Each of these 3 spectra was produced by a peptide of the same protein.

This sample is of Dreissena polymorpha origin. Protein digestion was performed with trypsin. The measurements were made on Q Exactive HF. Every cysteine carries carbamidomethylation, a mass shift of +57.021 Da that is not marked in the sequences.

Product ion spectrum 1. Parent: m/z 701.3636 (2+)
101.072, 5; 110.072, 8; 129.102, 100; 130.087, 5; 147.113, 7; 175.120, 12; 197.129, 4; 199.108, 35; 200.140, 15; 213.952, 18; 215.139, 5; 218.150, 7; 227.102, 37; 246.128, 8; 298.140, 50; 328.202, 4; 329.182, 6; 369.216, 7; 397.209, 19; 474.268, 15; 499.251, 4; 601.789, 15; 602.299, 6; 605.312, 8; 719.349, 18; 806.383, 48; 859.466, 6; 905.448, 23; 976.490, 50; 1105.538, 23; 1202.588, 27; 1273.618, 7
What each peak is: 147.113 -> y1 | 218.150 -> y2 | 474.268 -> y5 | 605.312 -> y6 | 719.349 -> y7 | 806.383 -> y8 | 905.448 -> y9 | 976.490 -> y10 | 1105.538 -> y11 | 1202.588 -> y12 | 601.789 -> y12++ | 1273.618 -> y13 | 200.140 -> b2 | 129.102 -> y1-H2O | 130.087 -> y1-NH3 | 329.182 -> y3-NH3 | 199.108 -> int(PE-CO) | 227.102 -> int(PE) | 298.140 -> int(APE) | 397.209 -> int(PEAV) | 101.072 -> Q immonium
Proposed peptide: KAPEAVSNMGAQAK - 99%

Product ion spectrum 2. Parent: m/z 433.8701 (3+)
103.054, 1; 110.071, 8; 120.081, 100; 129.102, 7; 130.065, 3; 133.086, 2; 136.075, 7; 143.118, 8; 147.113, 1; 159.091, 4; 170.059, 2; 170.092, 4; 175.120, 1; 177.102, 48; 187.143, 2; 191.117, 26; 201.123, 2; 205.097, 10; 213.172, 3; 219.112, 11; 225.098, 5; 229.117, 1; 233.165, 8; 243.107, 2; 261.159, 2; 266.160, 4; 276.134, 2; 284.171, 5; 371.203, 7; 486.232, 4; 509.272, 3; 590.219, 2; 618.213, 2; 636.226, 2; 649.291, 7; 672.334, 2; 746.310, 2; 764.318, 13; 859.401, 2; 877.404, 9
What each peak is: 147.113 -> y1 | 284.171 -> y2 | 371.203 -> y3 | 486.232 -> y4 | 649.291 -> y5 | 764.318 -> y6 | 877.404 -> y7 | 205.097 -> b2 | 276.134 -> b3 | 129.102 -> y1-H2O | 266.160 -> y2-H2O | 746.310 -> y6-H2O | 859.401 -> y7-H2O | 177.102 -> a2 | 191.117 -> int(FA-CO) | 201.123 -> int(LD-CO) | 219.112 -> int(FA) | 225.098 -> int(SH) | 229.117 -> int(LD) | 233.165 -> int(FL-CO) | 261.159 -> int(FL) | 110.071 -> H immonium | 120.081 -> F immonium | 136.075 -> Y immonium
Proposed peptide: GFAFLDYDSHK - 99%

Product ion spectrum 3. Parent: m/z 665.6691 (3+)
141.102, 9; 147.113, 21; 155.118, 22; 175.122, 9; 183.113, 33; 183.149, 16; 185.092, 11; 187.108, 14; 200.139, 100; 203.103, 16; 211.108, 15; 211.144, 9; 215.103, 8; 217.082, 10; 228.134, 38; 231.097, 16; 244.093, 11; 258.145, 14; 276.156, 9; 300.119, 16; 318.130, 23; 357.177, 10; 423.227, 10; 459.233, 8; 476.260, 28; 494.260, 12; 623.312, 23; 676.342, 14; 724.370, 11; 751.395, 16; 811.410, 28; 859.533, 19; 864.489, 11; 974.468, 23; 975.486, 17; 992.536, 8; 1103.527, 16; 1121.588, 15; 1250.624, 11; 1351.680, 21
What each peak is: 147.113 -> y1 | 276.156 -> y2 | 423.227 -> y3 | 494.260 -> y4 | 623.312 -> y5 | 751.395 -> y6 | 864.489 -> y7 | 992.536 -> y8 | 1121.588 -> y9 | 1250.624 -> y10 | 1351.680 -> y11 | 676.342 -> y11++ | 228.134 -> b2 | 258.145 -> y2-H2O | 211.108 -> b2-NH3 | 200.139 -> a2 | 185.092 -> int(TT-H2O) | 187.108 -> int(DV-CO) | 203.103 -> int(TT) | 215.103 -> int(DV) | 217.082 -> int(TD) | 231.097 -> int(TE) | 300.119 -> int(TTD-H2O) | 318.130 -> int(TTD)
Proposed peptide: NLTTDVTEEQLKEAFEK - 99%
Probably mixed in: INEYSTFPFGR (2+), giving 357.177 -> b3 | 476.260 -> y4 | 811.410 -> y7 | 974.468 -> y8

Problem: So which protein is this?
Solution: RRM domain-containing protein (DPMN_042834, A0A9D4HZ43).

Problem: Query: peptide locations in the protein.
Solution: GFAFLDYDSHK (285-295), NLTTDVTEEQLKEAFEK (342-358), KAPEAVSNMGAQAK (555-568).

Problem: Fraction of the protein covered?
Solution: Coverage = 42/636 residues = 7%.